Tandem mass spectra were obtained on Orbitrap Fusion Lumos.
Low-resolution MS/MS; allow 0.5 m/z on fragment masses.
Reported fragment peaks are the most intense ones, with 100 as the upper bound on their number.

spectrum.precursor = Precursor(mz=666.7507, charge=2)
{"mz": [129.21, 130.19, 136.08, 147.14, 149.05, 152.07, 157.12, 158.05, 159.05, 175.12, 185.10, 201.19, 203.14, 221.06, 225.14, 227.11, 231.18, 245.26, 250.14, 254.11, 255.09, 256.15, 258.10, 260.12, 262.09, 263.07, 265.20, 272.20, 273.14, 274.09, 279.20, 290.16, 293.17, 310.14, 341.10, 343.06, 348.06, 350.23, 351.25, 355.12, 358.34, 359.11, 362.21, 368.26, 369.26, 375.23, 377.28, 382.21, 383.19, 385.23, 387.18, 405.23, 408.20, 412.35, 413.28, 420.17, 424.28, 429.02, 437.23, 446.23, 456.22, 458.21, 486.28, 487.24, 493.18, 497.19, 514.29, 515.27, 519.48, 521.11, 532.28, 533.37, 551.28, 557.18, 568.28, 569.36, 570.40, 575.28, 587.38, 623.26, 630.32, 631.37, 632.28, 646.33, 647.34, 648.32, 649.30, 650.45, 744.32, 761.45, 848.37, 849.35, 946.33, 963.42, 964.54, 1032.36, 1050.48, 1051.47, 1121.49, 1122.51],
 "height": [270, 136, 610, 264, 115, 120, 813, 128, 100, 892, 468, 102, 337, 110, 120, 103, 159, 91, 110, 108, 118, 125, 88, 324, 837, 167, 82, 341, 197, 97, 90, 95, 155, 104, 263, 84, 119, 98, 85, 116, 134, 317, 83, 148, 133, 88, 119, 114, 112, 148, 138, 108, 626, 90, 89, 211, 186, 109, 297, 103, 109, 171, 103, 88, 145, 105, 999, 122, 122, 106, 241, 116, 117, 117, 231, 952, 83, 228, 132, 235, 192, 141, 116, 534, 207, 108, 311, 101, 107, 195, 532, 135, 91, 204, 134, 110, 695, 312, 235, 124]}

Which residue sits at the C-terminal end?
R (arginine).

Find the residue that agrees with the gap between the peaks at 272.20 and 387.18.
Gap: 114.98 | Match: aspartate (D) | Residue mass: 115.03

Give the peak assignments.
| m/z | ion |
|---|---|
| 175.12 | y1 |
| 262.09 | y2 |
| 157.12 | a2 or y1-H2O |
| 1050.48 | y10-H3PO4 |
| 646.33 | y6-H3PO4 |
| 848.37 | y8-H3PO4 |
| 185.10 | b2 |
| 272.20 | b3 |
| 359.11 | a4 or y3-H2O |
| 1051.47 | y10-H3PO4 isotope |
| 1121.49 | y11-H3PO4 |
| 575.28 | y5-H3PO4 |
| 647.34 | y6-H3PO4 isotope |
| 963.42 | y9-H3PO4 |
| 387.18 | b4 |
| 849.35 | y8-H3PO4 isotope |
| 964.54 | y9-H3PO4 isotope |
| 1122.51 | y11-H3PO4 isotope |
| 377.28 | y3 |
| 456.22 | b5-H2O |
| 254.11 | b3-H2O |
| 744.32 | y6 |
| 446.23 | y4-H3PO4 or a5 |
| 946.33 | y8 |

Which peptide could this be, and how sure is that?
LASDSDAES[+79.9663]DSR (prob. 99%)

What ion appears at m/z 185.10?
The m/z 185.10 peak is b2, meaning the first 2 residues (LA), charge 1+.

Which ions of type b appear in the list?
b2, b3 and b4.

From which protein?
MAP kinase-activating death domain protein (Madd, Q80U28), residues 815 to 826.

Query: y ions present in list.
y1, y2, y3, y6 and y8.